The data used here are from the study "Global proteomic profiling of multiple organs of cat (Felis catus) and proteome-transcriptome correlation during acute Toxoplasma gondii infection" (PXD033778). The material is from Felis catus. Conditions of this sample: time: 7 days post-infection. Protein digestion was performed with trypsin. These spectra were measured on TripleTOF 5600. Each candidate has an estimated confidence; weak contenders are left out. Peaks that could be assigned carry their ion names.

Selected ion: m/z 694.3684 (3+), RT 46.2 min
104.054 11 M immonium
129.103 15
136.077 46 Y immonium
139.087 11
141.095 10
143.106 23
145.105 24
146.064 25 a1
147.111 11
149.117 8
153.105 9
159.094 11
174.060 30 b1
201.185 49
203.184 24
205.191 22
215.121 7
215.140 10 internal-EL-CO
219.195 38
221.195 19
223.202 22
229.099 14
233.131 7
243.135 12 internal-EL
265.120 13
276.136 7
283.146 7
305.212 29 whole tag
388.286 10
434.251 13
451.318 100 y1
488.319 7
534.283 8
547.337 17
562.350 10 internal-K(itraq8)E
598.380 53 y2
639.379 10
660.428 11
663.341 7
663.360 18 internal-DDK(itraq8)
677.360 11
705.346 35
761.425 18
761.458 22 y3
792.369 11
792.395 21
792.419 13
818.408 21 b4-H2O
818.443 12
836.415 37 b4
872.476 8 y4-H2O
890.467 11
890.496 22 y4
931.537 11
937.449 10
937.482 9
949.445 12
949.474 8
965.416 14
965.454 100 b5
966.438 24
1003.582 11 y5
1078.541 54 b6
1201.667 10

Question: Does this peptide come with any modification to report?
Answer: Yes; acetylation on the N-terminus, an iTRAQ 8-plex tag on K4 and an iTRAQ 8-plex tag on K11.

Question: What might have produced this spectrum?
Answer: {"(ac)-MDDK(itraq8)ELIEYFK(itraq8)": "high"}

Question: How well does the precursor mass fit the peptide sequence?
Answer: Since the calculated m/z is 694.3743, the error works out to -8.6 ppm.

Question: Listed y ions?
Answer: y1, y2, y3, y4 and y5.